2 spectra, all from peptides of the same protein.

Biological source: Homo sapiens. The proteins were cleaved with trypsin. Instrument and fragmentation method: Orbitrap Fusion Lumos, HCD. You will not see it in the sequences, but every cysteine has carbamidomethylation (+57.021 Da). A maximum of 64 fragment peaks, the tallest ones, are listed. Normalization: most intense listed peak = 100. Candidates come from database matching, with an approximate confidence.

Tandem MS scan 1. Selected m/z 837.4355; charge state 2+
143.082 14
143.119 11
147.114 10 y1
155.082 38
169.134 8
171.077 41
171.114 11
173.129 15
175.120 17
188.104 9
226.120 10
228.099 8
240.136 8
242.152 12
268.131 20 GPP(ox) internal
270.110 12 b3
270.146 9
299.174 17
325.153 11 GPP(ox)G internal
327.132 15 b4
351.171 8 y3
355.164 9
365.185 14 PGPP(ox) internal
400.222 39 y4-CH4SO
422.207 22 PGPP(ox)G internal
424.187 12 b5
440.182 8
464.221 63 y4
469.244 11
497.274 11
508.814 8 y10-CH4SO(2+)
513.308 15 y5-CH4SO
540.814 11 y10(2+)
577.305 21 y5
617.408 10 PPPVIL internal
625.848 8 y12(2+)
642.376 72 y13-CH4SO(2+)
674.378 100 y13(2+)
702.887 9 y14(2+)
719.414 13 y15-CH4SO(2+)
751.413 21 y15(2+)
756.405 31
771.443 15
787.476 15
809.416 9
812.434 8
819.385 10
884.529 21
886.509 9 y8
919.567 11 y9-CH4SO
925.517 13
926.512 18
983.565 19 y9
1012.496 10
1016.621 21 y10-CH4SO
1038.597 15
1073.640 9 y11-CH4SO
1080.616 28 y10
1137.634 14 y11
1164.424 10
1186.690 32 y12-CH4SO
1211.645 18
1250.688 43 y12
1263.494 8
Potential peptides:
* GDPGPP(ox)GPPPVILP(ox)GM(ox)K (90%)

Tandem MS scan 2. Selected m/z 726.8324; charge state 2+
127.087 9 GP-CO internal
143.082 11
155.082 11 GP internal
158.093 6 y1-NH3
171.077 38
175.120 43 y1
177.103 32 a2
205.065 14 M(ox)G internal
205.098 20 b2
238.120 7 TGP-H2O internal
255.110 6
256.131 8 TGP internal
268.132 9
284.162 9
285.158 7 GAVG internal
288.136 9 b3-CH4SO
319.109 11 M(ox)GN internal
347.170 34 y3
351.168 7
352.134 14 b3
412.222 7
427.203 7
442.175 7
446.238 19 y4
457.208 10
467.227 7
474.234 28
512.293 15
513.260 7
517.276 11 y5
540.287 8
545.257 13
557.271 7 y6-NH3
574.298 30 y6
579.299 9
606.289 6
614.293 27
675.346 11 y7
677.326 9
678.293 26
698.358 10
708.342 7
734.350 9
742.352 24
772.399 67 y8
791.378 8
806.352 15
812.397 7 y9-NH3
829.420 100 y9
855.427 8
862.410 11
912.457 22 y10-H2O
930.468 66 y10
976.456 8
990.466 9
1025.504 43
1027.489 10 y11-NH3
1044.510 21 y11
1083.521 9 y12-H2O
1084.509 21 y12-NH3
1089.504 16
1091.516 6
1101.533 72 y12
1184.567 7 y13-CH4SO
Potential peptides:
* GFM(ox)GNTGPTGAVGDR (99%)

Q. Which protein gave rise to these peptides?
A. Collagen alpha-2(IV) chain (COL4A2, P08572).